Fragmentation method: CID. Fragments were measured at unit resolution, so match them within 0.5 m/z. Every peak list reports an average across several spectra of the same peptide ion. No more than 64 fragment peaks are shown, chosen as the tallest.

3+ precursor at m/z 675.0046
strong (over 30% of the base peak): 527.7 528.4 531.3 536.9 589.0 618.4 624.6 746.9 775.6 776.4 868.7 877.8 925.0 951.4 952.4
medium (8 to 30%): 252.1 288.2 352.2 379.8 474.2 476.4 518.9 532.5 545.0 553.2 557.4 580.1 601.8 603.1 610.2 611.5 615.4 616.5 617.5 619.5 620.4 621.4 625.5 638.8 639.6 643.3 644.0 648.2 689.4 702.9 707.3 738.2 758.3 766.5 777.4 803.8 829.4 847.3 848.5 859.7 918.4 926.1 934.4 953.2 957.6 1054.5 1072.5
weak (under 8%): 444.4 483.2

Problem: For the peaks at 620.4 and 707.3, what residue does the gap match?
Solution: The gap is 86.9, which matches serine (S), residue mass 87.0.

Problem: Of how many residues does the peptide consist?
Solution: Residues: 21.

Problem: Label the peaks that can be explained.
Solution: 288.2 -> y_2, 474.2 -> y_4, 531.3 -> y_5, 618.4 -> y_6, 847.3 -> y_9, 918.4 -> y_10, 1072.5 -> y_12, 536.9 -> y_12++, 610.2 -> y_13++, 252.1 -> b_2, 620.4 -> b_6, 707.3 -> b_7, 951.4 -> b_9, 476.4 -> b_9++, 553.2 -> b_11++, 589.0 -> b_12++, 624.6 -> b_13++, 746.9 -> b_16++, 775.6 -> b_17++, 803.8 -> b_18++, 868.7 -> b_19++, 925.0 -> b_20++, 758.3 -> y_8-H2O, 689.4 -> b_7-H2O, 934.4 -> b_9-NH3, 766.5 -> b_17-H2O++, 619.5 -> y_6 iso1, 952.4 -> b_9 iso1

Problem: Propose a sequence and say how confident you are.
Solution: {"NHPTAVSPFPGAATGSGGEIR": 0.99}